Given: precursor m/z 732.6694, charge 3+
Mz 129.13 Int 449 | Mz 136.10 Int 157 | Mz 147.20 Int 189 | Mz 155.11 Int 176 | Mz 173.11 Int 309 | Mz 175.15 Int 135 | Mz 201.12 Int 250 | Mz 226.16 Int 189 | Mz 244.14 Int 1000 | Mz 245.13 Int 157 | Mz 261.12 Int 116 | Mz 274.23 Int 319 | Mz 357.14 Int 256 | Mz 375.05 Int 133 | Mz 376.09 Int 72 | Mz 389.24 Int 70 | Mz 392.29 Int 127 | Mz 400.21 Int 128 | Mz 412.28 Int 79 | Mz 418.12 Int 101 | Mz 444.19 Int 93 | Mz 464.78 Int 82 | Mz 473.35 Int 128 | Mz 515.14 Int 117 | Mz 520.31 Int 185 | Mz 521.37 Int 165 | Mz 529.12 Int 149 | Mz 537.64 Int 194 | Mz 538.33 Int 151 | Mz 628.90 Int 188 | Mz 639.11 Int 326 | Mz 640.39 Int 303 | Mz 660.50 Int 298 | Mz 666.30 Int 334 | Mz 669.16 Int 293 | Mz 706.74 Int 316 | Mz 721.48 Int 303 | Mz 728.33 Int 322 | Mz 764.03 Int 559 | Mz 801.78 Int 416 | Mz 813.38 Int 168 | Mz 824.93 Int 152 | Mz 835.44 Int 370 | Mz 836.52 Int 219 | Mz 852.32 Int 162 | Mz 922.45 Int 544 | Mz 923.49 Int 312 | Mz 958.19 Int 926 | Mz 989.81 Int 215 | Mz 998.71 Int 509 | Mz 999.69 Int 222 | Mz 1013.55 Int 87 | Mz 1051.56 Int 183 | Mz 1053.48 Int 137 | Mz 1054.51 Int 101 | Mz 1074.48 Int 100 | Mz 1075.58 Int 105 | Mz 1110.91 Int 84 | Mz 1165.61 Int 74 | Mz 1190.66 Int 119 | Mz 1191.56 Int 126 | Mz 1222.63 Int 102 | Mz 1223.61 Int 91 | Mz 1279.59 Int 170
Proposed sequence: EAPSSKGETSGNESDAEYLPK (confidence 99%)
Elemental formula: C91H142N24O39
Calculated mass: 2194.9866 Da
Bonds covered: 9 of 20
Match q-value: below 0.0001
Protein match: DENN domain-containing protein 2C (Dennd2c, Q6P9P8)
Position in protein: 424-444
Organism: Mus musculus
Neutral mass: 2194.986 Da
Order not shown by the fragments: E1-A2, P3-S10, D15-E17, Y18-L19
Ions assigned:
147.20	y1
244.14	y2
520.31	y4
835.44	y7
922.45	y8
1051.56	y9
1165.61	y10
1222.63	y11
998.71	y19++
666.30	y19+++
201.12	b2
129.13	y1-H2O
226.16	y2-H2O
628.90	b13-H2O++
173.11	a2
357.14	a4 or y3
444.19	b9++ or a5
136.10	immonium Y
836.52	y7 M+1
923.49	y8 M+1
1223.61	y11 M+1

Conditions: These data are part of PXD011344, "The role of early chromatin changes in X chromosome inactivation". The sample analysed here came from Mus musculus. The sample: strain: TX1072 female embryonic stem cell line or derived clone; material: embryonic stem cell nuclear extract; extract: anti-FLAG immunoprecipitation, on-bead digest. The proteins had been digested by trypsin. Instrument: Orbitrap Fusion; fragmentation: HCD. The fragment scans are low resolution (about ±0.5 m/z).